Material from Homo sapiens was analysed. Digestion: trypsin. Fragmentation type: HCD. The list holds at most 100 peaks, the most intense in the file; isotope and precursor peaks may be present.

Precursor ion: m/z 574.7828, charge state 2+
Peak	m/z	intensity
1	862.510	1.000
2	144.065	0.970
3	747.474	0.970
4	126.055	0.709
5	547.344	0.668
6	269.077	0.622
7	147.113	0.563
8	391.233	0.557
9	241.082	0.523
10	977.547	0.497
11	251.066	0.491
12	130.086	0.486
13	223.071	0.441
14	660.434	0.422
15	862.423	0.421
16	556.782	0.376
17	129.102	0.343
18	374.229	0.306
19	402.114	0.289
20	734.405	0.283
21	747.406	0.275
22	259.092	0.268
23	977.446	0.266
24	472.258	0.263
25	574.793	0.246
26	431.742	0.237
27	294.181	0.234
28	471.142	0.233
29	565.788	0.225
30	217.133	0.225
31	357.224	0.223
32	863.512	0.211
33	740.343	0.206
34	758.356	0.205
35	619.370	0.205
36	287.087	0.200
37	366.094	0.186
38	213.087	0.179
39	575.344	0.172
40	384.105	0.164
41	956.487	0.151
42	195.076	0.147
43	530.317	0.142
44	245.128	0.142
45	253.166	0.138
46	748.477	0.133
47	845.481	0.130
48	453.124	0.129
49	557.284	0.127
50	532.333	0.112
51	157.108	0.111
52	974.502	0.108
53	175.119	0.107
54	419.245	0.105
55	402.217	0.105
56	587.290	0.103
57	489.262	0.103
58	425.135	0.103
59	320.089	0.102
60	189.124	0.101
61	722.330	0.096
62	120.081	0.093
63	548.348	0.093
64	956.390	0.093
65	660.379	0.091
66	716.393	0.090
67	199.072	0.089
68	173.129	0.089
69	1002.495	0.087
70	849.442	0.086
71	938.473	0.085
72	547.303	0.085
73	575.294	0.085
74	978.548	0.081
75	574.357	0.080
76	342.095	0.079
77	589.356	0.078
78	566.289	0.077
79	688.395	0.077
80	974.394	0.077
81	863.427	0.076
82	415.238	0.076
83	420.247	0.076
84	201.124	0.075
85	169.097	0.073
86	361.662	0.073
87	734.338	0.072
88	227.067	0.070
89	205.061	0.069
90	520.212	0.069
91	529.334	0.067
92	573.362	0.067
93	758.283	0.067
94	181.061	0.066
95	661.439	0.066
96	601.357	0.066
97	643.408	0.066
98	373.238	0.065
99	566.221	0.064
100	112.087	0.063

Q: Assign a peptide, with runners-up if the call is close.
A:
#1 [Acetyl]-EDDSIRPFK	99%

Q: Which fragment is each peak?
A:
y1	147.113
y2	294.181
y3	391.233
y6^2	374.229
y7^2	431.742
b2	287.087
b3	402.114
y1-H2O	129.102
y1-NH3	130.086
b2-H2O	269.077
b3-H2O	384.105
a1	144.065
a2	259.092
int SIR	357.224
imm R-NH3	112.087
imm F	120.081